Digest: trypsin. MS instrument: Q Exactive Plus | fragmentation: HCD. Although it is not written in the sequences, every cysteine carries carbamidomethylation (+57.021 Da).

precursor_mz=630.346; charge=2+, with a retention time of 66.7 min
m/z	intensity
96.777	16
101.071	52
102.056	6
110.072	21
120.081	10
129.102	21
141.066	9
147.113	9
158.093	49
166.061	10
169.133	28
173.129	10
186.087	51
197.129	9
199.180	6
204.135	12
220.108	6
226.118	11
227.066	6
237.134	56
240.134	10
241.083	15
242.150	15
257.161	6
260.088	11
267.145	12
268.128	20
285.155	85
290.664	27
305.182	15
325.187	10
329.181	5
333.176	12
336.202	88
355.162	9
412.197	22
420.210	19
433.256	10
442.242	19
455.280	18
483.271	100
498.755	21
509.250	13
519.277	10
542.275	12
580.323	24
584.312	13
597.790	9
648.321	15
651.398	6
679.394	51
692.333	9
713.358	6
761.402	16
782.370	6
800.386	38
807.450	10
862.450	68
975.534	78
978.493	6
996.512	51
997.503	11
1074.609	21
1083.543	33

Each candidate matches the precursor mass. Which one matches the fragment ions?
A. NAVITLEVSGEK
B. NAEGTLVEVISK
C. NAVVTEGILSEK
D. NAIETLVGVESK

Choice A, NAVITLEVSGEK. Matched ions (b and y): 11 for A, 3 for B, 5 for C and 4 for D.

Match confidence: secure, 99%
Ion assignments: y1 at 147.113 | y3 at 333.176 | y4 at 420.210 | y5 at 519.277 | y6 at 648.321 | y7 at 761.402 | y8 at 862.450 | y9 at 975.534 | y10 at 1074.609 | b2 at 186.087 | b3 at 285.155 | y1-H2O at 129.102 | b3-H2O at 267.145 | b3-NH3 at 268.128 | a2 at 158.093 | a3 at 257.161 | immonium E at 102.056
Probable second peptide in the scan: VHVFPVQEDGSLQSPVSEAAHTGK (4+, m/z 630.57): y2 at 204.135 | b2 at 237.134 | y3 at 305.182 | b3 at 336.202 | y4 at 442.242 | b4 at 483.271 | b5 at 580.323 | y6 at 584.312 | b6 at 679.394 | y7 at 713.358 | y8 at 800.386 | b7 at 807.450 | y10 at 996.512 | y11 at 1083.543